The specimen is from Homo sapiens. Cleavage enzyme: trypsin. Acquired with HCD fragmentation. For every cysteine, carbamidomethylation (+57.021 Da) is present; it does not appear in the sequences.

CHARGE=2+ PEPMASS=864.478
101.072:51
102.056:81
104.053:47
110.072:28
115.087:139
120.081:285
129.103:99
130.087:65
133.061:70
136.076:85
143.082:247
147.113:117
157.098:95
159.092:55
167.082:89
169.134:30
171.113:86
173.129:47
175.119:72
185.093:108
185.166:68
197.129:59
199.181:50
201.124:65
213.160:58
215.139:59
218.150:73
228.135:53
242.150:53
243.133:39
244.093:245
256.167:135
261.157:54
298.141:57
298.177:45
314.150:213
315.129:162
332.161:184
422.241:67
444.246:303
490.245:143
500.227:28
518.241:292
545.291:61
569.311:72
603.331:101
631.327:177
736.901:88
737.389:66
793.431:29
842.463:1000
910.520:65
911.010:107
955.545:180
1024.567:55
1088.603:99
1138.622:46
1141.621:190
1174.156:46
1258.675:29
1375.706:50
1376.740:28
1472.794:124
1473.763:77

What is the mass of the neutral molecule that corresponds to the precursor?
Computed: 1726.941 Da. Method: (m/z − 1.00728) × 2.

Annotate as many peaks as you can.
imm. E at 102.056 | a1 at 115.087 | imm. F at 120.081 | y1-H2O at 129.103 | y1-NH3 at 130.087 | b1 at 143.082 | y1 at 147.113 | internal-PS-CO at 157.098 | imm. W at 159.092 | internal-PS-H2O at 167.082 | internal-PS at 185.093 | internal-LT-H2O at 197.129 | y2-NH3 at 201.124 | internal-LT at 215.139 | y2 at 218.150 | b2 at 256.167 | internal-PEA at 298.141 | internal-LPS at 298.177 | internal-PSF-H2O at 314.150 | internal-PSF at 332.161 | b4-H2O at 422.241 | y4 at 444.246 | internal-PSFW at 518.241 | y5 at 545.291 | b5-H2O at 569.311 | internal-PSFWI at 631.327 | y13++ at 736.901 | y14++ at 793.431 | y8 at 842.463 | y9 at 955.545 | y10 at 1141.621 | y12 at 1375.706 | y13 at 1472.794

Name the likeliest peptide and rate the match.
(carb)-VLPSFWIPSLTPEAK, 0.99

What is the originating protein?
Nitric oxide synthase-interacting protein (NOSIP, Q9Y314), residues 158 to 172.